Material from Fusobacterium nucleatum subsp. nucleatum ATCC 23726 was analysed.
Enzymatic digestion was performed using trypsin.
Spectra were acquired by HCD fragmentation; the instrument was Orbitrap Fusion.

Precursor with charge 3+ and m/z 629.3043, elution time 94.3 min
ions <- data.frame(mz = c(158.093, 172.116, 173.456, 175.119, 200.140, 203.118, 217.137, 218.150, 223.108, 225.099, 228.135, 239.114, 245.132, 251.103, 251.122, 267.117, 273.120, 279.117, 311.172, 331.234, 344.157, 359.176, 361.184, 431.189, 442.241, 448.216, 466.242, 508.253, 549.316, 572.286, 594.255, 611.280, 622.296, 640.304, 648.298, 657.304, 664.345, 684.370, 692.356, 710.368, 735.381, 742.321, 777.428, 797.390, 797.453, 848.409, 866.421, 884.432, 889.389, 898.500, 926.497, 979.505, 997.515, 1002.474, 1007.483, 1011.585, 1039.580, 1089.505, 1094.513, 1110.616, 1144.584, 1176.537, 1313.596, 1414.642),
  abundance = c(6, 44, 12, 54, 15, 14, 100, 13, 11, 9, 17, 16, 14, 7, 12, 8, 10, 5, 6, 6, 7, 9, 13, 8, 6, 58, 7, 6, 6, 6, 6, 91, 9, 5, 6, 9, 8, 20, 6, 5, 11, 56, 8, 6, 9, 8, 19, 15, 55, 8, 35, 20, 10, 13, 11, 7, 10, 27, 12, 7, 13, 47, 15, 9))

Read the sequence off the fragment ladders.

The neutral mass is 1884.891 Da for the 3+ precursor at m/z 629.3043.

y ladder, starting at 19.018 for water plus a proton, read from the C-terminus:
y1 175.119: +156.101 = R
y ion 361.184: +186.065 = tentatively W, or A + D, or E + G, order unknown
y ion 448.216: +87.032 = S
y ion 611.280: +163.064 = Y
y ion 742.321: +131.041 = M
y ion 889.389: +147.068 = F
y ion 1002.474: +113.085 = L/I
y ion 1089.505: +87.031 = S
y ion 1176.537: +87.032 = S
y ion 1313.596: +137.059 = H
y ion 1414.642: +101.046 = T
Last y ion to whole peptide (MH+): 471.26 = residues not identified by this step

The b series is read from the N-terminus and starts from a proton (1.007):
b2 245.132: +244.125 = tentatively F + P, or L/I + M, order unknown
b3 359.176: +114.044 = N
b ion 710.368: +351.192 = residues not identified by this step
b ion 884.432: +174.064 = a mass that would fit S + S
b ion 997.515: +113.083 = L/I
b ion 1144.584: +147.069 = F

From b 359.176, y 1414.642 and the neutral mass: 113.09 = L/I

Reading, N- to C-terminus: [gap 244.125]NLTHSSLFMYS[gap 186.065]R (unresolved stretches are given as masses). Any L could be I.

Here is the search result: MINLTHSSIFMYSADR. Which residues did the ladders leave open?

The gap of 244.125 is MI, calculated 244.125.
The gap of 186.065 is AD, calculated 186.064.
The peptide's calculated mass is 1884.886 Da.

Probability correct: 99%
Matched peaks: 158.09 y1-NH3, 175.12 y1, 200.14 IN-CO internal, 217.14 a2, 223.11 YS-CO internal, 225.10 HS internal, 228.14 IN internal, 239.11 TH internal, 245.13 b2, 251.10 YS internal, 251.12 FM-CO internal, 273.12 y2-NH3, 279.12 FM internal, 344.16 y3-NH3, 359.18 b3, 361.18 y3, 431.19 y4-NH3, 448.22 y4, 466.24 NLTH internal, 594.26 y5-NH3, 611.28 y5, 648.30 y11-H2O²⁺, 657.30 y11²⁺, 692.36 b6-H2O, 710.37 b6, 742.32 y6, 866.42 b8-H2O, 884.43 b8, 889.39 y7, 979.51 b9-H2O, 997.52 b9, 1002.47 y8, 1089.51 y9, 1144.58 b10, 1176.54 y10, 1313.60 y11, 1414.64 y12
Likely also present: GRLDELIELAK (2+, m/z 628.86): 218.15 y2, 331.23 y3, 442.24 b4, 684.37 b6, 797.45 b7, 926.50 b8, 1039.58 b9, 1110.62 b10